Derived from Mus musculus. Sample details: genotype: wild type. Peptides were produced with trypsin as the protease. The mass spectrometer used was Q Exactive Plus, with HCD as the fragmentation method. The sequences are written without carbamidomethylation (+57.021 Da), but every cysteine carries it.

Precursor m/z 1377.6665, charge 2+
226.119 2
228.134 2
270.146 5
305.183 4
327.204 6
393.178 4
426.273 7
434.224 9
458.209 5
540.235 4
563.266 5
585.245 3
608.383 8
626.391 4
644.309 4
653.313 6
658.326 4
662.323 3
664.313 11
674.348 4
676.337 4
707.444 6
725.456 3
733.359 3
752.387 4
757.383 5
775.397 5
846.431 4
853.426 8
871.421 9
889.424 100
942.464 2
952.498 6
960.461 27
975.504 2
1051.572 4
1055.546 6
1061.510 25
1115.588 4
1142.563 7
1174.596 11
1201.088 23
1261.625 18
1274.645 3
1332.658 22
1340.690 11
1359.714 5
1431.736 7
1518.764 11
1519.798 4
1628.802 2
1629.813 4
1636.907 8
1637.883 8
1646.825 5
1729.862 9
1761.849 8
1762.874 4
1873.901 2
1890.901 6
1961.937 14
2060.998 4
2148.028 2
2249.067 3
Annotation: 305.183 (y3 +TGK); 434.224 (y4 +E); 563.266 (y5 +E); 664.313 (y6 +T); 889.424 (y8 +PQ); 960.461 (y9 +A); 1061.510 (y10 +T); 1174.596 (y11 +L); 1261.625 (y12 +S); 1332.658 (y13 +A); 1431.736 (y14 +V); 1518.764 (y15 +S); 1646.825 (y16 +Q); 1761.849 (y17 +D); 1890.901 (y18 +E); 1961.937 (y19 +A); 2060.998 (y20 +V); 2148.028 (y21 +S); 2249.067 (y22 +T); 871.421 (y8-H2O); 658.326 (y13-NH3++); 1628.802 (y16-H2O); 270.146 (b3-H2O); 775.397 (b8-H2O); 846.431 (b9-H2O); 226.119 (internal PQ); 393.178 (internal SSFA)
What it could be:
1. LSSFATSVAEDQSVASLTAPQTEETGK | very high, 99%
Molecular formula: C116H188N30O47
Error: -2.1 ppm
Explained intensity: 62%
Bonds covered: 19 of 26
From protein: Microtubule-associated protein 1A (Map1a, Q9QYR6)
Precursor neutral mass: 2753.318 Da
Order not shown by the fragments: L1-A5, P20-Q21, T25-K27